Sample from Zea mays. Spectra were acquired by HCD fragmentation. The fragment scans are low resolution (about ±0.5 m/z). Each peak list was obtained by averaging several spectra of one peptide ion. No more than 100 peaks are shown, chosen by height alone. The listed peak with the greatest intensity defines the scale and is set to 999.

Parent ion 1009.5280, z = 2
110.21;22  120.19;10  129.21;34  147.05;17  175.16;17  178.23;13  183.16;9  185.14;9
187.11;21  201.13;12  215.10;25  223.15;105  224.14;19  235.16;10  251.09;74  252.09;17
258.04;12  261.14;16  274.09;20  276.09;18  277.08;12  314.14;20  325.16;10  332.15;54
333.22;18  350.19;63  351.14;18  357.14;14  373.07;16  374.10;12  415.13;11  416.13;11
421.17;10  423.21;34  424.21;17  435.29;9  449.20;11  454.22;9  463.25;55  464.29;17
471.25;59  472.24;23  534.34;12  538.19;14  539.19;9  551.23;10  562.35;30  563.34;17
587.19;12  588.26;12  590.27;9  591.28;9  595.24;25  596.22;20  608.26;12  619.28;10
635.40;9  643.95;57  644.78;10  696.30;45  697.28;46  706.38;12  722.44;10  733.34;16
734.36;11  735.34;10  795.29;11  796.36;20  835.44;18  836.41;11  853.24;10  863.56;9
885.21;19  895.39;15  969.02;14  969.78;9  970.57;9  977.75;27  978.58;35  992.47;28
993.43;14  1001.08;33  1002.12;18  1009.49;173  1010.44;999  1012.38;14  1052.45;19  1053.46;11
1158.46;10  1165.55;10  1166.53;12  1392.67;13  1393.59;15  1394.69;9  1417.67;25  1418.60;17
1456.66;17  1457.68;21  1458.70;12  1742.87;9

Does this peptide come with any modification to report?
Yes; oxidation on M8.

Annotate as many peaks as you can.
  223.15 a2
  251.09 b2
  350.19 b3
  471.25 y4
  463.25 b4
  332.15 b3-18
  129.21 y1-18
  562.35 b5
  472.24 y4 isotope
  351.14 b3 isotope
  464.29 b4 isotope
  147.05 y1
  1456.66 y14
  261.14 y2
  1393.59 b14-17
  357.14 y3-17
  1392.67 b14-18
  534.34 a5
  706.38 b7
  608.26 y5
  722.44 y6
  619.28 b6
  590.27 y5-18
  1394.69 b14-17 isotope
  435.29 a4
  454.22 y4-17

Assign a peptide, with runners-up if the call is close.
1. HIVLVGSM[Oxidation]GGTDINHPLNK	confident, 99%

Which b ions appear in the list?
b2, b3, b4, b5, b6 and b7.

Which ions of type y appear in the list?
y1, y2, y4, y5, y6 and y14.

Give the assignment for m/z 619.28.
The ion observed at m/z 619.28 is b6. It represents the first 6 residues (HIVLVG), charge 1+.